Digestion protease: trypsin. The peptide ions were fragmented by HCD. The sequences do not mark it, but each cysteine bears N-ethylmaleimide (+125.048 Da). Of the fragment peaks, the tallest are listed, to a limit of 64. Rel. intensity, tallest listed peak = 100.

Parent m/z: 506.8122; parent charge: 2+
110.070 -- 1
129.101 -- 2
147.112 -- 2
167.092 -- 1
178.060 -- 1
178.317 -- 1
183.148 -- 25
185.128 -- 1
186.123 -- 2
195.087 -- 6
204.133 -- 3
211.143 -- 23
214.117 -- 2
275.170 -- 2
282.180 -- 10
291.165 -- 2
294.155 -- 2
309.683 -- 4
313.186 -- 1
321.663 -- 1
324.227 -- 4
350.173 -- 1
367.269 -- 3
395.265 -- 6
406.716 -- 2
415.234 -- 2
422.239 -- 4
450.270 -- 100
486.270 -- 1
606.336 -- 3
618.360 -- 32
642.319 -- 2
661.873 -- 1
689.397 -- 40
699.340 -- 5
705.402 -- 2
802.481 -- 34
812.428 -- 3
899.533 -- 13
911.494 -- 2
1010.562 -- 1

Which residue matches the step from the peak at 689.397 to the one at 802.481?
The gap comes to 113.084. The residue that fits is leucine or isoleucine (L/I), residue mass 113.084.

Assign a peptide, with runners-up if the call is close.
LPIAPVFAGK
Estimated confidence: near certain
Next best: none found

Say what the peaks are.
m/z 147.112: y1
m/z 204.133: y2
m/z 275.170: y3
m/z 422.239: y4
m/z 618.360: y6
m/z 309.683: y6++
m/z 689.397: y7
m/z 802.481: y8
m/z 899.533: y9
m/z 450.270: y9++
m/z 211.143: b2
m/z 324.227: b3
m/z 395.265: b4
m/z 129.101: y1-H2O
m/z 186.123: y2-H2O
m/z 183.148: a2
m/z 367.269: a4
m/z 185.128: internal-IA
m/z 282.180: internal-PIA
m/z 415.234: internal-APVF
Apparently also in the isolation window: GHVNVVVIGHVDSGK, 3+, precursor 506.28. Ions: b2 195.087, y3 291.165, b3 294.155, b6 606.336, y6 642.319, y7 699.340, b7 705.402, y8 812.428, y9 911.494, y10 1010.562